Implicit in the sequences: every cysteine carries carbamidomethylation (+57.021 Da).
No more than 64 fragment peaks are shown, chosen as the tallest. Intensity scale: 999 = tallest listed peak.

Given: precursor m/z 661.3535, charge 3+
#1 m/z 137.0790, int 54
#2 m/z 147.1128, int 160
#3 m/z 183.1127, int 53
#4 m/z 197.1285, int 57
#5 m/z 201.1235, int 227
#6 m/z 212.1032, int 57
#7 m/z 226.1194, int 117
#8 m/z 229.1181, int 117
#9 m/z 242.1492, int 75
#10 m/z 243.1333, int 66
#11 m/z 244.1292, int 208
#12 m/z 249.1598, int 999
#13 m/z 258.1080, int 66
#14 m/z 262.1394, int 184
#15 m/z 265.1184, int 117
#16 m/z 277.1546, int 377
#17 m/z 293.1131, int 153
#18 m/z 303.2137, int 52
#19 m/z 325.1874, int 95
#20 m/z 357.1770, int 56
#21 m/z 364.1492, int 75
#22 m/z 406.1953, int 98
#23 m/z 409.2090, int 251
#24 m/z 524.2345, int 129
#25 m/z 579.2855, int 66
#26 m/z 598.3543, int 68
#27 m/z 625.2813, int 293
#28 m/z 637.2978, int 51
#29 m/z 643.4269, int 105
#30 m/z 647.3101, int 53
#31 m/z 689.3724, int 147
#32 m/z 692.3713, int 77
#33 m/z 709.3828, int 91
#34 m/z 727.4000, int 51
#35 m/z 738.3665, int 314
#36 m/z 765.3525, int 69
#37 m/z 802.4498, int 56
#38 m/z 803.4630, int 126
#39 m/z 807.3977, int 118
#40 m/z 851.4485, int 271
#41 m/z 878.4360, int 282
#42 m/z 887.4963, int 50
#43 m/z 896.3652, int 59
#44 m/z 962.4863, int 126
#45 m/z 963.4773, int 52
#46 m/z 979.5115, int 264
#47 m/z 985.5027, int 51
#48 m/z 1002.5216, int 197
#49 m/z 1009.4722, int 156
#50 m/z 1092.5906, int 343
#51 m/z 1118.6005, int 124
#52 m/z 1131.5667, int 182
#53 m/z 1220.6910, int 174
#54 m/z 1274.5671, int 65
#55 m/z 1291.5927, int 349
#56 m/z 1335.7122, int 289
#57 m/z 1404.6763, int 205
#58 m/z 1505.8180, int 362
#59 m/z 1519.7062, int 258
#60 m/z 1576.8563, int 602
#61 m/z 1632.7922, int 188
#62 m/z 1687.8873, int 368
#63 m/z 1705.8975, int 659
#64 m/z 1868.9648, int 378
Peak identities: 147.11 = y1, 262.14 = y2, 409.21 = y3, 524.23 = y4, 625.28 = y5, 738.37 = y6, 851.45 = y7, 979.51 = y8, 1092.59 = y9, 1220.69 = y10, 1335.71 = y11, 1505.82 = y13, 1576.86 = y14, 1705.90 = y15, 1868.96 = y16, 277.15 = b2, 406.20 = b3, 244.13 = y2-H2O, 962.49 = y8-NH3, 1687.89 = y15-H2O, 249.16 = a2, 201.12 = ID-CO internal, 229.12 = ID internal, 242.15 = IQ internal, 258.11 = EAG internal, 265.12 = YE-CO internal, 293.11 = YE internal, 357.18 = AGID internal, 364.15 = YEA internal
Sequence: IYEAGIDKIQILTDFDK
Chance of being right: 0.99
PTMs: none | Molecular formula: C91H144N20O29 | Calculated monoisotopic mass: 1981.0408 Da | Intensity explained: 67% | Bond coverage: 15 of 16 | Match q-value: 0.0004 | Protein: 5'-nucleotidase (NEMVEDRAFT_v1g243427, A7S7S9) | Location: 61-77

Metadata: The specimen is from Nematostella vectensis. Digested with trypsin. What were the spectra measured on? Q Exactive. These are deconvoluted peaks, so an ion of higher charge, the precursor included, can appear at its 1+ m/z.